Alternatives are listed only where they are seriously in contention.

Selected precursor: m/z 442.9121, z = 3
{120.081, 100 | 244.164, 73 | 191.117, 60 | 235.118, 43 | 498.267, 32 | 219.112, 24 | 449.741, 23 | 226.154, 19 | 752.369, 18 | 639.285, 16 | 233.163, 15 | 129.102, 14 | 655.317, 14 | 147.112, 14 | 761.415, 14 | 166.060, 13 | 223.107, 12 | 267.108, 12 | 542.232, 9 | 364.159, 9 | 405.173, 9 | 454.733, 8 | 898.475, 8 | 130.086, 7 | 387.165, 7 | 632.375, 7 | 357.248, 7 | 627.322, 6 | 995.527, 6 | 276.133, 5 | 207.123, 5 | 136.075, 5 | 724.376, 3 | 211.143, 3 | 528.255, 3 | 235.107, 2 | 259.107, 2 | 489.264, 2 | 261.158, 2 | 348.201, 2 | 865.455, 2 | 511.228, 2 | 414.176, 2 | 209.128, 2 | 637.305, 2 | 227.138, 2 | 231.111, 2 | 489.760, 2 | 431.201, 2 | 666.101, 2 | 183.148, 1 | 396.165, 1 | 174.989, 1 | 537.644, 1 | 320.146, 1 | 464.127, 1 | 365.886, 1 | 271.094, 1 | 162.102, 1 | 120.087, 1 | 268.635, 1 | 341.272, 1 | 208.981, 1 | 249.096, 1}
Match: AFIPHEFQIPK
Assignment confidence: almost certain
Elemental formula: C65H95N15O15 | Precursor mass error: +1.0 ppm | Bonds covered: 8 of 10 | Protein match: Bud site selection protein 9 (BUD9, P53226) | Protein positions: 270-280 | Neutral mass: 1325.714 Da
Assignments:
{120.081, 100 [imm F] | 244.164, 73 [y2] | 191.117, 60 [a2] | 235.118, 43 [internal PH] | 498.267, 32 [y8^2] | 219.112, 24 [b2] | 449.741, 23 [y7^2] | 226.154, 19 [y2-H2O] | 752.369, 18 [internal PHEFQI] | 639.285, 16 [internal PHEFQ] | 233.163, 15 [internal FI-CO] | 129.102, 14 [y1-H2O] | 655.317, 14 [none] | 147.112, 14 [y1] | 761.415, 14 [y6] | 166.060, 13 [none] | 223.107, 12 [none] | 267.108, 12 [internal HE] | 542.232, 9 [internal HEFQ] | 364.159, 9 [internal PHE] | 405.173, 9 [internal EFQ] | 454.733, 8 [none] | 898.475, 8 [y7] | 130.086, 7 [y1-NH3] | 387.165, 7 [internal EFQ-H2O] | 632.375, 7 [y5] | 357.248, 7 [y3] | 627.322, 6 [none] | 995.527, 6 [y8] | 276.133, 5 [internal FQ] | 207.123, 5 [internal PH-CO] | 136.075, 5 [none] | 724.376, 3 [none] | 211.143, 3 [internal IP] | 528.255, 3 [none] | 235.107, 2 [none] | 259.107, 2 [none] | 489.264, 2 [y8-H2O^2] | 261.158, 2 [internal FI] | 348.201, 2 [internal IPH] | 865.455, 2 [none] | 511.228, 2 [internal PHEF] | 414.176, 2 [internal HEF] | 209.128, 2 [none] | 637.305, 2 [none] | 227.138, 2 [y2-NH3] | 231.111, 2 [none] | 489.760, 2 [none] | 431.201, 2 [none] | 666.101, 2 [none] | 183.148, 1 [internal IP-CO] | 396.165, 1 [internal HEF-H2O] | 174.989, 1 [none] | 537.644, 1 [none] | 320.146, 1 [none] | 464.127, 1 [none] | 365.886, 1 [none] | 271.094, 1 [none] | 162.102, 1 [none] | 120.087, 1 [none] | 268.635, 1 [none] | 341.272, 1 [none] | 208.981, 1 [none] | 249.096, 1 [internal HE-H2O]}

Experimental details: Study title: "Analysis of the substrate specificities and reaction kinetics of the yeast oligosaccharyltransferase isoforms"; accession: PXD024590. Sample origin: Saccharomyces cerevisiae. Sample conditions: strain: BY4742 derivative; material: purified oligosaccharyltransferase complex; genotype: OST3 complex only (ost6 deletion, OST3 overexpression, OST4-1D4 tag); extract: tryptic peptides, EndoH deglycosylated. Cleavage enzyme: trypsin. MS2 spectra: HCD, acquired on Q Exactive.